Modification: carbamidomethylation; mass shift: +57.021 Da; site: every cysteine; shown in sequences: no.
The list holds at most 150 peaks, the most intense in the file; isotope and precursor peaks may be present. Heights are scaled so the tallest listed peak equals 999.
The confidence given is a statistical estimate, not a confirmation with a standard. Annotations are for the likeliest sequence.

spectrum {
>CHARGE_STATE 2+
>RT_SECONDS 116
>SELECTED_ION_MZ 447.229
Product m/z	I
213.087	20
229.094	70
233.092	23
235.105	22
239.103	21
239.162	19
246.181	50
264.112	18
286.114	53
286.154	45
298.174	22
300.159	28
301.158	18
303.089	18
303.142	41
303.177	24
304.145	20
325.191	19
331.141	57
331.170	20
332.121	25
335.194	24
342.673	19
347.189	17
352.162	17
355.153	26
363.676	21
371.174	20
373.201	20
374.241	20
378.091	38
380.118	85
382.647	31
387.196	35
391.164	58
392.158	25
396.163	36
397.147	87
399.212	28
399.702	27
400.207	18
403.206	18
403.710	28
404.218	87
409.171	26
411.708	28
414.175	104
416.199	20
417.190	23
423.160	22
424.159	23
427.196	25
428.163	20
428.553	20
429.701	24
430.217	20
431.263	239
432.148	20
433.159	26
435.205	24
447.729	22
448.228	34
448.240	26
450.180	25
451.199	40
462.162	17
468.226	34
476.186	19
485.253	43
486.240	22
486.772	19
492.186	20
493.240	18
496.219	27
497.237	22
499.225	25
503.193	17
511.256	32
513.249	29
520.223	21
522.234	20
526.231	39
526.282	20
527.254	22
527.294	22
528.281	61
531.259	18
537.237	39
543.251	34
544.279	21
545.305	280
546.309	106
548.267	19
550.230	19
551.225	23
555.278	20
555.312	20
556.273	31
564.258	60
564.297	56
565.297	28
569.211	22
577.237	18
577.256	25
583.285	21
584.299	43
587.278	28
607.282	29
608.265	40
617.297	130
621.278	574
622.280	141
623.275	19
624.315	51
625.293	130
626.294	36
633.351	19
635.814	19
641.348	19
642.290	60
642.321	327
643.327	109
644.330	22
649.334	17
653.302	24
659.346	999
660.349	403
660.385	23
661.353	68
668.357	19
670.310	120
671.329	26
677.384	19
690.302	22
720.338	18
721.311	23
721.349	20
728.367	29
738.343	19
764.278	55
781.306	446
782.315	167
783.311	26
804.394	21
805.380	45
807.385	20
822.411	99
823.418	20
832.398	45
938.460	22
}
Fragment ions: 246.18 y2 +VK, 374.24 y3 +Q, 431.26 y4 +G, 545.31 y5 +N, 659.35 y6 +N, 822.41 y7 +Y, 411.71 y7^2+, 235.11 b2 +AY, 520.22 b5 +NNG, 528.28 y5-NH3, 642.32 y6-NH3, 805.38 y7-NH3, 331.14 b3-H2O, 332.12 b3-NH3, 503.19 b5-NH3, 286.11 internal NNG, 392.16 internal YNN, 414.18 internal NNGQ, 546.31 y5 13C, 643.33 y6-NH3 13C, 644.33 y6-NH3 13C2, 660.35 y6 13C, 661.35 y6 13C2, 823.42 y7 13C
Sequences that fit:
1. AYNNGQVK, probability 99%
Modified residues: none; Chemical formula: C38H60N12O13; Matched intensity: 39%; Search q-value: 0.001; Observed mass: 892.443 Da

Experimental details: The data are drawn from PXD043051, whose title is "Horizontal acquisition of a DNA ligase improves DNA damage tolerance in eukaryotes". Taxon: Adineta vaga. Experimental condition: material: whole animal soluble protein extract. The enzyme used for digestion was trypsin. Spectra were acquired on timsTOF Pro.